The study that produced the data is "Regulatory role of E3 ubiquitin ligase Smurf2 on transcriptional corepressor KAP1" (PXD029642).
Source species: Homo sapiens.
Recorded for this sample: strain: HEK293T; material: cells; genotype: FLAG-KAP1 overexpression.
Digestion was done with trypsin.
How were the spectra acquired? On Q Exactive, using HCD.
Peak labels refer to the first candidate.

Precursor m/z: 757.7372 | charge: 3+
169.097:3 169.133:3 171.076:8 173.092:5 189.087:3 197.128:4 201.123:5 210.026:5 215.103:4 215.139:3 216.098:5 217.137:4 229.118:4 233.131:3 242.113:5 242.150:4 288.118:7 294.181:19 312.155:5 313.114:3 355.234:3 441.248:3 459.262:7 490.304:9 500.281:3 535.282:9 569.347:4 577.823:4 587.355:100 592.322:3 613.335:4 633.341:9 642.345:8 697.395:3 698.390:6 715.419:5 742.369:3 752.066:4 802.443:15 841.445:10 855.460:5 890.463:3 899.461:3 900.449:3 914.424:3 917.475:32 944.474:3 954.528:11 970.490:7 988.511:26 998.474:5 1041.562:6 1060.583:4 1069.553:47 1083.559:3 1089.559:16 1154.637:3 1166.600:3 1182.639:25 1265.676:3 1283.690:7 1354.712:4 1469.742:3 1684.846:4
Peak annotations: int TA at 173.092, y3(2+) at 197.128, int S[Formyl]L-28 at 201.123, b2 at 215.103, int LT at 215.139, int SQ at 216.098, int S[Formyl]L at 229.118, int TAD at 288.118, y2 at 294.181, int PPVF at 441.248, y4 at 490.304, b9(2+) at 535.282, y5 at 587.355, b5 at 613.335, b11-18(2+) at 633.341, b11(2+) at 642.345, y6-17 at 698.390, y6 at 715.419, precursor-17(3+) at 752.066, y7 at 802.443, b7 at 841.445, y8-18 at 899.461, y8-17 at 900.449, y8 at 917.475, b8 at 954.528, y9-18 at 970.490, y9 at 988.511, a9 at 1041.562, b9 at 1069.553, y10 at 1089.559, a10 at 1154.637, b10 at 1182.639, b11-18 at 1265.676, b11 at 1283.690, b12 at 1354.712, b13 at 1469.742, b15 at 1684.846
First choice: VS[Formyl]LERLDLDLTADSQPPVFK
ID confidence: more likely than not, 65%
Close rivals: [Formyl]-VSLERLDLDLTADSQPPVFK [less likely, 20%]; anything else [less likely, 15%]
Source protein: Transcription intermediary factor 1-beta (TRIM28, Q13263); Observed mass: 2270.190 Da